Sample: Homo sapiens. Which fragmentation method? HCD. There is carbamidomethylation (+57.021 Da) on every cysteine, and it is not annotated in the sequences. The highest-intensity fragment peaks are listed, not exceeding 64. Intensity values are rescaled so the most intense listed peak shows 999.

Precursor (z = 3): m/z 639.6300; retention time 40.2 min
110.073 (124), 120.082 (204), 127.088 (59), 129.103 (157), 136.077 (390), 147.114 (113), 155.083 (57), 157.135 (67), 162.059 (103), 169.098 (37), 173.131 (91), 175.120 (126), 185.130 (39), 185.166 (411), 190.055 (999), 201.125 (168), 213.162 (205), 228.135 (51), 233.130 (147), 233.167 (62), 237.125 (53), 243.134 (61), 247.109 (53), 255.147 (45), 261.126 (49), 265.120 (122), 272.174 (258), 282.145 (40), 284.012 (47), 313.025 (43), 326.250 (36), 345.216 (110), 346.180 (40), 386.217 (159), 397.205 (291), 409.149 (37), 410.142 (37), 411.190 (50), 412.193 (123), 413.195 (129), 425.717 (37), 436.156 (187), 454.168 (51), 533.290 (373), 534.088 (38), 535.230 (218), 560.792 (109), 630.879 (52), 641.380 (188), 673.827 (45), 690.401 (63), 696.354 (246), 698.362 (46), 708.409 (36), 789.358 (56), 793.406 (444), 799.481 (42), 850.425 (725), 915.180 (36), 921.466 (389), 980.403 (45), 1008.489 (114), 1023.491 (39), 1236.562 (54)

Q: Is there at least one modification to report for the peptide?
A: Yes. On the peptide: acetylation on the N-terminus and oxidation on M1.

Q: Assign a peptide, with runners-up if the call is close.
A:
  (ac)-M(ox)YTVQNNSAGPYFNPR, 99%

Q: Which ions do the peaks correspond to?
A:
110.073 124 unknown
120.082 204 immonium F
127.088 59 GP-CO internal
129.103 157 unknown
136.077 390 immonium Y
147.114 113 unknown
155.083 57 GP internal
157.135 67 unknown
162.059 103 a1
169.098 37 unknown
173.131 91 TV-CO internal
175.120 126 y1
185.130 39 unknown
185.166 411 unknown
190.055 999 b1
201.125 168 TV internal
213.162 205 unknown
228.135 51 VQ internal
233.130 147 PY-CO internal
233.167 62 unknown
237.125 53 YT-CO internal
243.134 61 unknown
247.109 53 YT-H2O internal
255.147 45 y2-NH3
261.126 49 PY internal
265.120 122 YT internal
272.174 258 y2
282.145 40 unknown
284.012 47 unknown
313.025 43 unknown
326.250 36 unknown
345.216 110 unknown
346.180 40 unknown
386.217 159 y3
397.205 291 y6 2+
409.149 37 unknown
410.142 37 unknown
411.190 50 unknown
412.193 123 unknown
413.195 129 unknown
425.717 37 y7 2+
436.156 187 b3-H2O
454.168 51 b3
533.290 373 y4
534.088 38 unknown
535.230 218 b4-H2O
560.792 109 unknown
630.879 52 unknown
641.380 188 unknown
673.827 45 y12-H2O 2+
690.401 63 unknown
696.354 246 y5
698.362 46 unknown
708.409 36 unknown
789.358 56 unknown
793.406 444 y6
799.481 42 unknown
850.425 725 y7
915.180 36 unknown
921.466 389 y8
980.403 45 unknown
1008.489 114 y9
1023.491 39 unknown
1236.562 54 unknown

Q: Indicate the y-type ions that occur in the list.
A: y1, y2, y3, y4, y5, y6, y7, y8 and y9.

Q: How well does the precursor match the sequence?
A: Theory gives m/z 639.6247; the error is then +8.3 ppm.

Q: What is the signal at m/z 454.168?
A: m/z 454.168 represents b3, namely the first 3 residues (MYT), charge 1+.

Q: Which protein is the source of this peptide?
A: Zinc finger matrin-type protein 3 (ZMAT3, Q9HA38), residues 212 to 227.